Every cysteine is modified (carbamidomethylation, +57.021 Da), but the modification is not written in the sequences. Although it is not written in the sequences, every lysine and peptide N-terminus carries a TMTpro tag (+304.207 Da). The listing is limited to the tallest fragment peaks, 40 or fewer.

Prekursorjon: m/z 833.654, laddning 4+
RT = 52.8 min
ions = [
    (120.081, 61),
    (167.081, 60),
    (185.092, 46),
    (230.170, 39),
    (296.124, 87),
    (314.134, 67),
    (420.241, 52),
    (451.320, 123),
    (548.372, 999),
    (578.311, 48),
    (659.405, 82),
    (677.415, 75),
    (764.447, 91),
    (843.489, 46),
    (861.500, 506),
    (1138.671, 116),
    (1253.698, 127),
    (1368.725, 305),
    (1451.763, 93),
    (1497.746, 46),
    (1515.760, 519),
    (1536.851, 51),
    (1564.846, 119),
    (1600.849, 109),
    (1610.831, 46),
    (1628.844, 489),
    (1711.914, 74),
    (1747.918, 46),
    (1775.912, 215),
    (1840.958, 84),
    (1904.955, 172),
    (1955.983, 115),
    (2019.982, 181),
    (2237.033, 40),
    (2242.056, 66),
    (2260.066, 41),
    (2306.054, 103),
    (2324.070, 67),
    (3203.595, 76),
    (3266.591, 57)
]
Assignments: 451.32 [y1], 548.37 [y2], 677.42 [y3], 764.45 [y4], 861.50 [y5], 420.24 [b1], 578.31 [b3], 1138.67 [b5], 1253.70 [b6], 1368.73 [b7], 1515.76 [b8], 1628.84 [b9], 1775.91 [b10], 1904.96 [b11], 2019.98 [b12], 2237.03 [b14], 2324.07 [b15], 659.41 [y3-H2O], 843.49 [y5-H2O], 1451.76 [b8-CH4SO], 1497.75 [b8-H2O], 1564.85 [b9-CH4SO], 1610.83 [b9-H2O], 1711.91 [b10-CH4SO], 1840.96 [b11-CH4SO], 1955.98 [b12-CH4SO], 2260.07 [b15-CH4SO], 2306.05 [b15-H2O], 1600.85 [a9], 1747.92 [a10], 167.08 [PS-H2O internal], 185.09 [PS internal], 296.12 [PSE-H2O internal], 314.13 [PSE internal], 120.08 [imm F]
Putative IDs:
1) DSAQKDDM(ox)IFEDCGSM(ox)PSEPK (99%)
Modifications: oxidation on M8 and oxidation on M16; Chemical formula: C121[13C]21H226N28[15N]6O50S3; Monoisotopic mass: 3330.5876 Da; Intensity explained: 95%; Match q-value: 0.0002; From protein: Sodium/potassium-transporting ATPase subunit beta-1 (Atp1b1, P07340); Location: 114-134; Order not shown by the fragments: S2-A3, Q4-K5, C13-G14

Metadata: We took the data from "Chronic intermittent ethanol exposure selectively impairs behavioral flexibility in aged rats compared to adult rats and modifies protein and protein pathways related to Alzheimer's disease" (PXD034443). Sample origin: Rattus norvegicus. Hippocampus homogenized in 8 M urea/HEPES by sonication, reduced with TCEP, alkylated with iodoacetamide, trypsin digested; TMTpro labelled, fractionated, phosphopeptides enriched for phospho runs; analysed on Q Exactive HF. Sample conditions: material: hippocampus; time: young adult (8 weeks old at start); tmt mix: ethanol gavage and water gavage rats; fraction: 14. For digestion, trypsin was used. Analysis was carried out on Q Exactive HF.